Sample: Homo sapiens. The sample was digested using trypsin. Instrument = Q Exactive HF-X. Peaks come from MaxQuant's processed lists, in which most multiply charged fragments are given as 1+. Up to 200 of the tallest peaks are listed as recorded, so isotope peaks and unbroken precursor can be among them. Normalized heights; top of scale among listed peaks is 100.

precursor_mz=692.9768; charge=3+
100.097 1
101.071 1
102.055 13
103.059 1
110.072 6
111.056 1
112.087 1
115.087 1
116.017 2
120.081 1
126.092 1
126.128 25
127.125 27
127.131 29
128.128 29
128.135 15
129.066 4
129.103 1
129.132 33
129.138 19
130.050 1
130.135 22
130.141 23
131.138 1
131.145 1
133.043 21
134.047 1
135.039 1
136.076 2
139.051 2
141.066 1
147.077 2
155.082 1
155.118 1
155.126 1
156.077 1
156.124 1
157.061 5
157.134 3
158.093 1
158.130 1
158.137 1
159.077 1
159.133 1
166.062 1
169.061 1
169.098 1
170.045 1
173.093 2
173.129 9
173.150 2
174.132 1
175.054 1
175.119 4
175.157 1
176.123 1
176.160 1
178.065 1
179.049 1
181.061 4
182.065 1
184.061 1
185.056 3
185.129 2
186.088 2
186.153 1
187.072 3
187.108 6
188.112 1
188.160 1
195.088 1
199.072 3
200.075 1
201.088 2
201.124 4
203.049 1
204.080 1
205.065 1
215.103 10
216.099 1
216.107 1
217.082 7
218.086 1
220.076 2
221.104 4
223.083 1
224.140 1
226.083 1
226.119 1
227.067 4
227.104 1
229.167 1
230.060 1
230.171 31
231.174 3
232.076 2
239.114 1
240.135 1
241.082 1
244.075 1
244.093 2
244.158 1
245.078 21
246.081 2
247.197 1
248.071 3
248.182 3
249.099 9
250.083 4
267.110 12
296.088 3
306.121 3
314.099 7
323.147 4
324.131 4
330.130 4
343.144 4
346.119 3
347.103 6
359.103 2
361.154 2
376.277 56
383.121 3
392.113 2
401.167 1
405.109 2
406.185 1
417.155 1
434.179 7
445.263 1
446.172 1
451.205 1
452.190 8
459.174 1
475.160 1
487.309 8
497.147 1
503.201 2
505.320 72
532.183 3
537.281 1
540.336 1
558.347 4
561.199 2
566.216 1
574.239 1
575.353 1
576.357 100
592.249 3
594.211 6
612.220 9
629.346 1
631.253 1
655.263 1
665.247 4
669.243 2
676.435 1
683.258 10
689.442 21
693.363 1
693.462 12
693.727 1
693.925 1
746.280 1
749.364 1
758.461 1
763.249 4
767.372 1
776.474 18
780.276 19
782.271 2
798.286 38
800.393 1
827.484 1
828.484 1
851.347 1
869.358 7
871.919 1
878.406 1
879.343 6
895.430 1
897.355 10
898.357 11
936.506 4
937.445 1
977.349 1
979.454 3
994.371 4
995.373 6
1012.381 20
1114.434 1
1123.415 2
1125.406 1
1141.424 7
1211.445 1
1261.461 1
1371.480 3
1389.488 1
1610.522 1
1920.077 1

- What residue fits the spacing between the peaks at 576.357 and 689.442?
  Gap 113.085: leucine or isoleucine (L/I), residue mass 113.084.

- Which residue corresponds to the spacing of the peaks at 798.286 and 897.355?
  A residue mass of 99.068, that of valine (V), matches the observed gap of 99.069.

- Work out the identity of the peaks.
  376.28	y1
505.32	y2
576.36	y3
689.44	y4
776.47	y5
936.51	y6
267.11	b2
324.13	b3
452.19	b4
612.22	b5
683.26	b6
798.29	b7
897.36	b8
1012.38	b9
1141.42	b10
487.31	y2-H2O
244.16	y2-H2O++
558.35	y3-H2O
758.46	y5-H2O
249.10	b2-H2O
306.12	b3-H2O
434.18	b4-H2O
594.21	b5-H2O
665.25	b6-H2O
780.28	b7-H2O
879.34	b8-H2O
994.37	b9-H2O
1123.42	b10-H2O
102.06	a1
239.11	a2
655.26	a6
869.36	a8
157.13	int. LA-CO
158.09	int. GQ-CO
159.08	int. AD-CO
173.09	int. AE-CO
173.13	int. SL-CO
185.13	int. LA
186.09	int. GQ
187.07	int. AD
187.11	int. DV-CO
195.09	int. HG
201.09	int. AE
201.12	int. SL
204.08	int. C(+57.02)A-CO
215.10	int. DV
217.08	int. DE-CO
220.08	int. C(+57.02)S-CO
227.07	int. DE-H2O
230.06	int. C(+57.02)S-H2O
232.08	int. C(+57.02)A
245.08	int. DE
248.07	int. C(+57.02)S
323.15	int. HGQ
330.13	int. DVD
343.14	int. C(+57.02)SL-H2O
346.12	int. GQC(+57.02)
347.10	int. C(+57.02)AD
361.15	int. C(+57.02)SL
401.17	int. ADVD
405.11	int. DEC(+57.02)
417.16	int. GQC(+57.02)A
446.17	int. C(+57.02)ADV
459.17	int. DVDE
475.16	int. QC(+57.02)AD
101.07	Imm-Q
110.07	Imm-H
133.04	Imm-C(cam)
230.17	intact tag
126.13	tag reporter
127.13	tag reporter
127.13	tag reporter
128.13	tag reporter
128.14	tag reporter
129.13	tag reporter
129.14	tag reporter
130.14	tag reporter
130.14	tag reporter
131.14	tag reporter
131.15	tag reporter
103.06	a1 iso1
134.05	Imm-C(cam) iso1
174.13	int. SL-CO iso1
188.11	int. DV-CO iso1
216.11	int. DV iso1
218.09	int. DE-CO iso1
231.17	intact tag iso1
246.08	int. DE iso1
898.36	b8 iso1

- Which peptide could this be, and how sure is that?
  EHGQC(+57.02)ADVDEC(+57.02)SLAEK(+229.16)
Estimated probability: 99%

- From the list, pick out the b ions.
  b2, b3, b4, b5, b6, b7, b8, b9 and b10.

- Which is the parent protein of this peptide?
  Protein disulfide isomerase CRELD2 (CRELD2, Q6UXH1), residues 284 to 299.

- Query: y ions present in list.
  y1, y2, y3, y4, y5 and y6.